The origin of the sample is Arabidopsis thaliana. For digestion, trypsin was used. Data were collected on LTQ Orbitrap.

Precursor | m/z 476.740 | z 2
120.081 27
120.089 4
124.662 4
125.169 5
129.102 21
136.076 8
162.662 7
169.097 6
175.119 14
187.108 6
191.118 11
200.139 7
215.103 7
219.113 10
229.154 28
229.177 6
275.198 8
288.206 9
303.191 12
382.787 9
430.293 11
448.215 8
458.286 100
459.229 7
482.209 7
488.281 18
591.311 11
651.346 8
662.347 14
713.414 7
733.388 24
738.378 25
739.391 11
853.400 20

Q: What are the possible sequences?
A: VDSYAELR - 99%

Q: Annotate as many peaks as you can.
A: 175.119 is y1+, 288.206 is y2+, 488.281 is y4+, 651.346 is y5+, 738.378 is y6+, 853.400 is y7+, 215.103 is b2+, 187.108 is a2+, 136.076 is immonium Y

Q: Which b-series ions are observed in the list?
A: b2.

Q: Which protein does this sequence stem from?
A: Nuclear-pore anchor (NUA, A4GSN8), residues 205 to 212; it is shared, with other genes numbering 2.

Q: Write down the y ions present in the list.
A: y1, y2, y4, y5, y6 and y7.

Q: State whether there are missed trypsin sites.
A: The peptide contains none.